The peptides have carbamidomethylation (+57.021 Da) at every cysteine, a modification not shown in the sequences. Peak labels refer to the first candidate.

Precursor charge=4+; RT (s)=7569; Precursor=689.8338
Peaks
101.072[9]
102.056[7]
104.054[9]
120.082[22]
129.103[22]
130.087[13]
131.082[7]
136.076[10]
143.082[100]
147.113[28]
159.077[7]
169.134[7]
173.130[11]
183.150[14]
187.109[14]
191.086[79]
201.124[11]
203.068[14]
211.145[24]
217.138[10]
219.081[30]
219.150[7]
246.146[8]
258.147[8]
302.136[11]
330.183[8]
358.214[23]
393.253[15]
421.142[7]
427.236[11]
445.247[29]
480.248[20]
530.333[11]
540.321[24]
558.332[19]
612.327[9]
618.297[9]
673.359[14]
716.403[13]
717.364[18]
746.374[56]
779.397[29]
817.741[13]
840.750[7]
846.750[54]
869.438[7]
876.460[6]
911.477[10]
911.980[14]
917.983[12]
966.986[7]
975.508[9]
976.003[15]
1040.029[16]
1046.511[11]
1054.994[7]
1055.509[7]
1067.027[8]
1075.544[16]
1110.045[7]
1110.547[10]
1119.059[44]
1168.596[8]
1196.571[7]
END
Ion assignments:
- Q immonium, 101.072
- E immonium, 102.056
- M immonium, 104.054
- y1-H2O, 129.103
- y1-NH3, 130.087
- int(SA-CO), 131.082
- Y immonium, 136.076
- y1, 147.113
- int(SA), 159.077
- int(VS), 187.109
- a2, 191.086
- int(SD), 203.068
- b2, 219.081
- y2-NH3, 258.147
- int(SDV), 302.136
- b4, 421.142
- y14^3+, 612.327
- y17^3+, 717.364
- y18^3+, 746.374
- y19^3+, 779.397
- y20^3+, 817.741
- y21^3+, 846.750
- y14^2+, 917.983
- y15-NH3^2+, 966.986
- y15^2+, 975.508
- y15^2+ M+1, 976.003
- y16^2+, 1040.029
- y17-NH3^2+, 1067.027
- y17^2+, 1075.544
- y18-H2O^2+, 1110.045
- y18-NH3^2+, 1110.547
- y18^2+, 1119.059
- y19^2+, 1168.596
Top candidate: SMSDVSAEDVQNLRQLRYEEMQK
P(correct): 0.90
Modified residues: none
Formula: C113H186N34O42S2
Calculated monoisotopic mass: 2755.2905 Da
Share of listed intensity explained: 56%
Protein match: LIM domain only protein 7 (LMO7, Q8WWI1)
Position in protein: 704-726
Protein's organism: Homo sapiens
Order taken from the database: S1-M2, V10-Q22

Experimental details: The material is from Homo sapiens. The sample: method: Q Exactive, LC-MS/MS. Protein digestion was performed with trypsin. Fragmentation used: HCD.